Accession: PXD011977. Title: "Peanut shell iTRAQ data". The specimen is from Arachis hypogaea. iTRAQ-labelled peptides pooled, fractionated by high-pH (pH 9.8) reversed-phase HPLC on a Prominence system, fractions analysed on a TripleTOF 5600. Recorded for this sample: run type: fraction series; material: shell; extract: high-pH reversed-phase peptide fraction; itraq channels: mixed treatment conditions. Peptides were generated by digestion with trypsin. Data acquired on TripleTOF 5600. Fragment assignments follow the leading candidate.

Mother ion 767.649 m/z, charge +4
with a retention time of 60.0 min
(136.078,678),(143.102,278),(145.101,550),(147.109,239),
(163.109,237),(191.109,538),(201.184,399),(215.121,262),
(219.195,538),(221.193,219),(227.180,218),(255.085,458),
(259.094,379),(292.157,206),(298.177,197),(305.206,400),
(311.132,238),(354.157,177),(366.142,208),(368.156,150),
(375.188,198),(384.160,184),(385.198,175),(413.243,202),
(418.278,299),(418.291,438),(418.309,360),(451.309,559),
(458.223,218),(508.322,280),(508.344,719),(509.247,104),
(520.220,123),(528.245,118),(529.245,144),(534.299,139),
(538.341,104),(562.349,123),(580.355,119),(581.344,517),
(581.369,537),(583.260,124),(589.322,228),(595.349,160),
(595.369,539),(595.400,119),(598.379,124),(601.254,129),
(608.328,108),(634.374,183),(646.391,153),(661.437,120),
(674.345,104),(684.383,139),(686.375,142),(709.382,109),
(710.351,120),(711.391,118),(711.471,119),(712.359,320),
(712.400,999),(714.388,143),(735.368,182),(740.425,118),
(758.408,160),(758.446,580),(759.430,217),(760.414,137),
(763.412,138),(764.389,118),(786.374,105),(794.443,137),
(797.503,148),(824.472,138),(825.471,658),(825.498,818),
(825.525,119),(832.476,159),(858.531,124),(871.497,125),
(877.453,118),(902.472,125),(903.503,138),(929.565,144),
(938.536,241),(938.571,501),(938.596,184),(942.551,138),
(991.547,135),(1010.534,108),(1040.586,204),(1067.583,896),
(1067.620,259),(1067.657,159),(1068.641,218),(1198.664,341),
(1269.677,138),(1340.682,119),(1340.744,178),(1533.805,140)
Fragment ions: y1 at 451.309; y2 at 508.344; y3 at 595.369; y4 at 758.446; y6 at 942.551; b1 at 418.291; b2 at 581.369; b3 at 712.400; b4 at 825.498; b5 at 938.571; b6 at 1067.620; b7 at 1198.664; b8 at 1269.677; b9 at 1340.744; y4-18 at 740.425; parent-17(4+) at 763.412; imm. Y at 136.078
Rank 1: [+304.2054]-LYMLIEMAAQGAQGGSAEAIYSGK[+304.2054]
ID confidence: 99%
PTMs: an iTRAQ 8-plex tag on the N-terminus and an iTRAQ 8-plex tag on K24
Molecular formula: C121[13C]14H219N33[15N]2O41S2
Theoretical neutral mass: 3066.5980 Da
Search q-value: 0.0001
Order taken from the database: Q10-E18, A19-I20